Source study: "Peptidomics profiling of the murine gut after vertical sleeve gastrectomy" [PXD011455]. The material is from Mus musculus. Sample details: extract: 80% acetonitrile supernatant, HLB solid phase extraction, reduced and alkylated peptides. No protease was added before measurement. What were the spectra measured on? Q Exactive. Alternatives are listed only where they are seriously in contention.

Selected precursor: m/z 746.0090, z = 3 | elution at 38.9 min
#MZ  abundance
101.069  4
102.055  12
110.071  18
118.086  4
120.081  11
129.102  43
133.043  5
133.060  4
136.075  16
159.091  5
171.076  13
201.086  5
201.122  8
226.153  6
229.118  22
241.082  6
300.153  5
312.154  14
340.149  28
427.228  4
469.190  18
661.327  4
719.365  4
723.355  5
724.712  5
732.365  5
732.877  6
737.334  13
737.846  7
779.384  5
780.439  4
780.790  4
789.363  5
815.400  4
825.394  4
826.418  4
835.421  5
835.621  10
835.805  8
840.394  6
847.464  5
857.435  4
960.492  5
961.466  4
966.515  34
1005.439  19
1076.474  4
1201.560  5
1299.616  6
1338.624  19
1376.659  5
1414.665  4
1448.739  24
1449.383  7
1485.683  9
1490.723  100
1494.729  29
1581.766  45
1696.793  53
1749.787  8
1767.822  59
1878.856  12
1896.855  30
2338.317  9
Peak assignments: y8 (966.515); y11 +EQD (1338.624); y12++ +V (719.365); y13 +G (1494.729); y14 +S (1581.766); y15 +D (1696.793); y16 +A (1767.822); y17 +E (1896.855); b2 +(pyro)-QE (241.082); b3 +V (340.149); b4 +E (469.190); y1-H2O (102.055); y15-NH3++ (840.394); y16-H2O (1749.787); y17-H2O (1878.856); a3 (312.154); internal-EA (201.086); internal-EV-CO (201.122); internal-EV (229.118); internal-VEA (300.153); immonium Q (101.069); immonium H (110.071); immonium Y (136.075)
Likeliest peptide: (pyro)-QEVEADSGVEQDPHAKHLYT
Estimated confidence: very likely
Lower-ranked matches: none
Monoisotopic mass: 2235.0080 Da | Protein: Thioredoxin domain-containing protein 5 (Txndc5, Q91W90) | Order not shown by the fragments: Q1-E2, E10-D12, P13-T20